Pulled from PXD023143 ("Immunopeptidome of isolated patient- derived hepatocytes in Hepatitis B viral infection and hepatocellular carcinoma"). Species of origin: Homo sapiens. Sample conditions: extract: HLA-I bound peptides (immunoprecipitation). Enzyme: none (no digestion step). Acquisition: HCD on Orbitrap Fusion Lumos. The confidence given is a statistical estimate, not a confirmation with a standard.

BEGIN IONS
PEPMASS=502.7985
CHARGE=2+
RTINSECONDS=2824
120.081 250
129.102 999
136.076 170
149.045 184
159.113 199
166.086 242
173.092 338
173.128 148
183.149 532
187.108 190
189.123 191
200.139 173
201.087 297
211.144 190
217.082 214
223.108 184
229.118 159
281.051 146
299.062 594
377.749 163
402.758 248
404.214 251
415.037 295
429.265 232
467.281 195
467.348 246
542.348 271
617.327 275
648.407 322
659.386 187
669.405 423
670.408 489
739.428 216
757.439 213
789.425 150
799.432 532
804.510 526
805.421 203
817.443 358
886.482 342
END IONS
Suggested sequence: AEAIRKIGF
Est. probability: 99%
Modified residues: none | Formula: C46H77N13O12 | Theoretical neutral mass: 1003.5815 Da | Precursor error: +1.0 ppm | Matched intensity: 23% | Protein: Peroxisomal N(1)-acetyl-spermine/spermidine oxidase (PAOX, Q6QHF9) | Residues the ladder does not order: A3-K6
Matched peaks:
  120.08 immonium F
  166.09 y1
  173.09 a2
  201.09 b2
  223.11 y2
  402.76 y7^2
  467.28 y8^2
  669.41 b6
  804.51 y7